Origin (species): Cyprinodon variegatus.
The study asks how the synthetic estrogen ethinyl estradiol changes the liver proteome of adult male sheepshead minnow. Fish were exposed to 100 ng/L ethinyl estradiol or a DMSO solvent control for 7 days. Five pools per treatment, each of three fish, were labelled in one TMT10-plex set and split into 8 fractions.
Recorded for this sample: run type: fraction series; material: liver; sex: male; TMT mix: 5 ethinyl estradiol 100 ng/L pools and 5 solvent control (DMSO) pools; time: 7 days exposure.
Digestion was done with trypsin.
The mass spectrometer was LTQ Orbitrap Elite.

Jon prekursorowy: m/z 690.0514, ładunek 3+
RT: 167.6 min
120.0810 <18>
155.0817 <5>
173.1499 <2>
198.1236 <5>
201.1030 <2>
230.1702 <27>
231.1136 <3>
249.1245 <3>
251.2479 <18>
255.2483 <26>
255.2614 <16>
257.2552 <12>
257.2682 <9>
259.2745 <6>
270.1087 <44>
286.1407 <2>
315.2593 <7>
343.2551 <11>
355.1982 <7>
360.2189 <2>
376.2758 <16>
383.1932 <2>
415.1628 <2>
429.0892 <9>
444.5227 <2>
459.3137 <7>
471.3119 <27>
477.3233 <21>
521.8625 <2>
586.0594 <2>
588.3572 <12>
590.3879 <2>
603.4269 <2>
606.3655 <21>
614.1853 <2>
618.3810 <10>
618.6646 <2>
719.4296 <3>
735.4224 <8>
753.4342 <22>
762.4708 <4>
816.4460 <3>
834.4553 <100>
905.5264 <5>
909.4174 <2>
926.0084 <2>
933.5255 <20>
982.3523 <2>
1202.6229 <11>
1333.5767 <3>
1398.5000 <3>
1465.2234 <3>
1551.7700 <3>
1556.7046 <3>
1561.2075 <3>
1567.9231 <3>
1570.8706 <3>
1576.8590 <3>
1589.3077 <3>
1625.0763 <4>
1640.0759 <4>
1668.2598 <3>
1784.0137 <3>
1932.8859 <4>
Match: [+229.1629]-LQFTDVPGDIFETK[+229.1629] - almost certain
Modified residues: a TMT 6/10/11-plex tag on the N-terminus and a TMT 6/10/11-plex tag on K14
Error: +1.4 ppm
Share of listed intensity explained: 69%
Cleavages seen: 11 of 13
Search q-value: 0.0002
From protein: Glucose-6-phosphate 1-dehydrogenase (A0A3Q2D628)
Location: 369-382
Organism: Cyprinodon variegatus
Residues the ladder does not order: P7-D9
Marked peaks: imm(F) (120.0810) | PG internal (155.0817) | cleaved tag (230.1702) | FT-H2O internal (231.1136) | FT internal (249.1245) | PGD internal (270.1087) | GDI internal (286.1407) | a(1) (315.2593) | b(1) (343.2551) | y(1) (376.2758) | PGDI internal (383.1932) | y(2)-H2O (459.3137) | b(2) (471.3119) | y(2) (477.3233) | y(3)-H2O (588.3572) | a(3) (590.3879) | y(3) (606.3655) | b(3) (618.3810) | b(4) (719.4296) | y(4)-H2O (735.4224) | y(4) (753.4342) | b(5)-H2O (816.4460) | b(5) (834.4553) | a(6) (905.5264) | b(6) (933.5255) | b(9) (1202.6229)